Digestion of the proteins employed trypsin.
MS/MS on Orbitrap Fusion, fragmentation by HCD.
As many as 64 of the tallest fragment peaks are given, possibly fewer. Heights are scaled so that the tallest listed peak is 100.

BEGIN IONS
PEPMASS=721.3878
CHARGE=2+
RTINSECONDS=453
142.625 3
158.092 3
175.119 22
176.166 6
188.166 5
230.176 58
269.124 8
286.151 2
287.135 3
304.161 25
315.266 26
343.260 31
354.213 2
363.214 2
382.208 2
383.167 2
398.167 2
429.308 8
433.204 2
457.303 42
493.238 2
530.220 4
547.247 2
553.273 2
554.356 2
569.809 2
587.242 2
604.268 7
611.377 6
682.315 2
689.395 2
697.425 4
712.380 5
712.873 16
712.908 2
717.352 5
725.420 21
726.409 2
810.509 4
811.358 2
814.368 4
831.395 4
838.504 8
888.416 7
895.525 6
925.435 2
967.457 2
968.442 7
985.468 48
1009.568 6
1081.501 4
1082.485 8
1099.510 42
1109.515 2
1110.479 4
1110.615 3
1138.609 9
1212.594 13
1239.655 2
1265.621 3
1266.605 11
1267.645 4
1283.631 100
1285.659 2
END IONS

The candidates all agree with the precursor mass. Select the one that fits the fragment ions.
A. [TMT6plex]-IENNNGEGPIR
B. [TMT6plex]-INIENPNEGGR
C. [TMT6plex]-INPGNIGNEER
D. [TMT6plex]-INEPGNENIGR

C = [TMT6plex]-INPGNIGNEER.

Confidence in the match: near certain
Marked peaks: 985.468 y9; 1099.510 y10; 457.303 b2; 304.161 y2; 175.119 y1; 725.420 b5; 712.873 precursor-NH3++; 1138.609 b9; 1082.485 y10-NH3; 838.504 b6; 429.308 a2; 269.124 internal NPG; 604.268 y5; 888.416 y8; 968.442 y9-NH3; 611.377 b4; 895.525 b7; 1009.568 b8; 712.380 precursor-H2O++; 717.352 y6; 1267.645 b10; 1081.501 y10-H2O; 530.220 y4-NH3; 831.395 y7; 814.368 y7-NH3; 158.092 y1-NH3; 287.135 y2-NH3; 1110.615 a9; 493.238 y9++; 587.242 y5-NH3; 383.167 internal NPGN; 433.204 y3; 1239.655 a10; 547.247 y4; 382.208 internal PGNI; 967.457 y9-H2O; 553.273 internal PGNIGN; 286.151 y2-H2O; 554.356 b3